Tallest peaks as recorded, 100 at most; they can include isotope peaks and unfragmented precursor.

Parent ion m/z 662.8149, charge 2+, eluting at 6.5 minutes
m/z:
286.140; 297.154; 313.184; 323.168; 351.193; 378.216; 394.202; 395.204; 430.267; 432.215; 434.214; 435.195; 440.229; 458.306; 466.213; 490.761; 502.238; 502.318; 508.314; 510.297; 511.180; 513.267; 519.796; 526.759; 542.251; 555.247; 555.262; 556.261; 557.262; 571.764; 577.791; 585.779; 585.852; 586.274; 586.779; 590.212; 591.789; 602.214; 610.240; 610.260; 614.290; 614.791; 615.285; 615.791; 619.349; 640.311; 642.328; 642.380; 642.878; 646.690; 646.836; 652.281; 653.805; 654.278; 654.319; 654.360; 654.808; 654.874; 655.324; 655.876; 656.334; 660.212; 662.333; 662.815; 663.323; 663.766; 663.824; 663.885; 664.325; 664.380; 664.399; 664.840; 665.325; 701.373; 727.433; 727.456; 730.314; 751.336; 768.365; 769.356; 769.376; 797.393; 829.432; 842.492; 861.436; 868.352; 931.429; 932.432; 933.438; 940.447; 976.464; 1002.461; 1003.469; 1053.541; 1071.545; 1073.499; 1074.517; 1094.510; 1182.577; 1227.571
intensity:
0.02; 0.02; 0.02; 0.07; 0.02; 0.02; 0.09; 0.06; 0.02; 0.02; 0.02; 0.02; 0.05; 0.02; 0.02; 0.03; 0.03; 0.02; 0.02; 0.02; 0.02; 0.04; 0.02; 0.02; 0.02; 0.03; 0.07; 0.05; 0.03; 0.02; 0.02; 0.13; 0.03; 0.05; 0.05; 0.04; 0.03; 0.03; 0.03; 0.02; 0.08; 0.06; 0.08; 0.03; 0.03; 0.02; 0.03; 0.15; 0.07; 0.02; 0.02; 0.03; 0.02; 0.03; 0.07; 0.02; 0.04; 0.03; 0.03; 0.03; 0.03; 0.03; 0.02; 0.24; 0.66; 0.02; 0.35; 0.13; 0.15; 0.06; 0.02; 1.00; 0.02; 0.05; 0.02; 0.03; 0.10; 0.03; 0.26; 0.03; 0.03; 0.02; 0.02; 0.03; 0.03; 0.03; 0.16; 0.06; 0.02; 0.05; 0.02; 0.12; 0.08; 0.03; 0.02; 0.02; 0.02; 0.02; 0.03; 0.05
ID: PGPAAYNVDQHR, probability 99%
Mods: none
Chemical formula: C57H85N19O18
Bond coverage: 9 of 11
Observed mass: 1323.615 Da
Residues whose order the peaks leave open: Q10-R12
Peak labels: 440.229 y3, 555.262 y4, 654.319 y5, 768.365 y6, 931.429 y7, 466.213 y7²⁺, 1002.461 y8, 1073.499 y9, 585.779 y10²⁺, 1227.571 y11, 614.290 y11²⁺, 323.168 b4, 394.202 b5, 751.336 y6-NH3, 654.278 b7-NH3, 653.805 parent-H2O²⁺, 662.815 parent²⁺, 297.154 int GPAA, 556.261 y4+i, 557.262 y4+2i, 614.791 y11²⁺+i, 932.432 y7+i, 933.438 y7+2i, 1003.469 y8+i

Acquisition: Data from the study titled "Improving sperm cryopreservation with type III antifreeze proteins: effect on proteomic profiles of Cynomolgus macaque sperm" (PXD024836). The study asks how antifreeze protein III (AFP III) protects cynomolgus macaque sperm during cryopreservation. Sperm proteomes of three groups were compared: fresh sperm, sperm frozen-thawed without AFP III, and sperm frozen-thawed with 0.1 µg/ml AFP III. Sample conditions: organism: Macaca fascicularis; material: sperm. Proteolysis was carried out with trypsin. Instrument for these spectra: timsTOF Pro.